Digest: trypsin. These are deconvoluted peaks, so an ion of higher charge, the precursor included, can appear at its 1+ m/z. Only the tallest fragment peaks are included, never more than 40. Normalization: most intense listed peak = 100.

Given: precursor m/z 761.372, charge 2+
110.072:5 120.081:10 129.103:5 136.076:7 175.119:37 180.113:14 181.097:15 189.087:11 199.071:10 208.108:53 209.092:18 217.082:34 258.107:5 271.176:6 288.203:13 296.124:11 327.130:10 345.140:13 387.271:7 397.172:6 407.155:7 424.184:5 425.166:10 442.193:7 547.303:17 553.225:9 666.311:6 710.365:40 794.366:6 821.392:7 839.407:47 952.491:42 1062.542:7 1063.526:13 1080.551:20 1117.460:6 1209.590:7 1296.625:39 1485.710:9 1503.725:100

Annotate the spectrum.
136.08 = Y immonium, 175.12 = y1, 189.09 = SE-CO internal, 199.07 = SE-H2O internal, 208.11 = b2-H2O, 209.09 = b2-NH3, 217.08 = SE internal, 258.11 = EQ internal, 271.18 = y2-NH3, 288.20 = y2, 296.12 = b3-NH3, 327.13 = SEQ-H2O internal, 345.14 = SEQ internal, 387.27 = y3, 424.18 = b4-H2O, 425.17 = b4-NH3, 442.19 = b4, 547.30 = y4, 553.23 = b5-NH3, 666.31 = b6-NH3, 710.37 = y5, 794.37 = b7-H2O, 821.39 = y6-H2O, 839.41 = y6, 952.49 = y7, 1062.54 = y8-H2O, 1063.53 = y8-NH3, 1080.55 = y8, 1117.46 = b9-H2O, 1209.59 = y9, 1296.63 = y10

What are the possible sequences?
QPSEQLEYC[+57.0215]VLR (confident)

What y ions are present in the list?
y1, y2, y3, y4, y5, y6, y7, y8, y9 and y10.

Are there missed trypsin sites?
No site was missed.